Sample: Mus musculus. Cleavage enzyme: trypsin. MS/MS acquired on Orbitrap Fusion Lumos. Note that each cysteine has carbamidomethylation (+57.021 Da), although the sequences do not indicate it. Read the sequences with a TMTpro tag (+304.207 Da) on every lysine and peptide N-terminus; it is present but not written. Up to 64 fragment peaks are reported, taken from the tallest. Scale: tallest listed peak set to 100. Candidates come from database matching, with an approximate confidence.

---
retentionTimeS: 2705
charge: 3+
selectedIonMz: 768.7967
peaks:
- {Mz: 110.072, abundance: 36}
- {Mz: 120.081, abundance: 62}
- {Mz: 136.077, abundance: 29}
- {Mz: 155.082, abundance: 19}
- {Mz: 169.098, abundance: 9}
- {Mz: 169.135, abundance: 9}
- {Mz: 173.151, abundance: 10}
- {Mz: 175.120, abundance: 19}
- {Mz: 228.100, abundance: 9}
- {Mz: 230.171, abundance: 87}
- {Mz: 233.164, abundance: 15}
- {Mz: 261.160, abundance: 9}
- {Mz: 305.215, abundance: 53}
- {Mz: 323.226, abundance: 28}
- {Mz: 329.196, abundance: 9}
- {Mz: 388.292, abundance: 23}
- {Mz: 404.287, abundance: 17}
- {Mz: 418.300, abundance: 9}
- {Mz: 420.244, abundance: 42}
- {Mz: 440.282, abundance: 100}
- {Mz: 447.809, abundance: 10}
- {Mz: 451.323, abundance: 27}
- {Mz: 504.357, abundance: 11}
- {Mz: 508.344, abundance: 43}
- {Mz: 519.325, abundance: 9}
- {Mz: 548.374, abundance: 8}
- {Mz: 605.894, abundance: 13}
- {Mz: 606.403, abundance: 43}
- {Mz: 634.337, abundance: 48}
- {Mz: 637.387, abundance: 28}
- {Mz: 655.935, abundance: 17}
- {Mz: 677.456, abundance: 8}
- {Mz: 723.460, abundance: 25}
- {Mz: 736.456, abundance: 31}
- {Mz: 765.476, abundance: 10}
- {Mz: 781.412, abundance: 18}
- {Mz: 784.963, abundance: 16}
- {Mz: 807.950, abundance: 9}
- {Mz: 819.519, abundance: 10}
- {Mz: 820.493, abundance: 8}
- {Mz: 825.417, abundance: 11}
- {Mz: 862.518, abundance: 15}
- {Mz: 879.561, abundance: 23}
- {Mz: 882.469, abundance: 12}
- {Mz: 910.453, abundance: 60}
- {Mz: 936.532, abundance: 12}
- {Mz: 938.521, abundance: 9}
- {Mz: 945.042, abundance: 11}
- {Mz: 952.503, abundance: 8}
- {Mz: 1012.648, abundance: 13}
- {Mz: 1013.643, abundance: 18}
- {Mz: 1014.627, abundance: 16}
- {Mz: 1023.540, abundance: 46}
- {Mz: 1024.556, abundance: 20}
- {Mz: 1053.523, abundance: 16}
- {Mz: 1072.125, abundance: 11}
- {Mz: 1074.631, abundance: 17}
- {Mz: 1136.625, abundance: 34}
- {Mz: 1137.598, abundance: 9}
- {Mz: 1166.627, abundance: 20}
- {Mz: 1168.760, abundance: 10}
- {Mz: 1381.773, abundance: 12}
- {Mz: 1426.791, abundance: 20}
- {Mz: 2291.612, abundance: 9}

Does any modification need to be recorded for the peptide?
No modification to report.

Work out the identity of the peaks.
451.323  y(1)
508.344  y(2)
637.387  y(3)
736.456  y(4)
1168.760  y(5)
420.244  b(1)
634.337  b(3)
781.412  b(4)
910.453  b(5)
1023.540  b(6)
1136.625  b(7)
784.963  b(8)++
120.081  immonium F
305.215  tag ion

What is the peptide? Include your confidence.
1. DVDFELIKVEGK (prob. 99%)

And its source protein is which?
T-complex protein 1 subunit epsilon (Cct5, P80316), residues 203 to 214.

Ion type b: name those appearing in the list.
b1, b3, b4, b5, b6, b7 and b8.

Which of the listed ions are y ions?
y1, y2, y3, y4 and y5.

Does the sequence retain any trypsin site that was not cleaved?
Yes: after K8 (1 in all).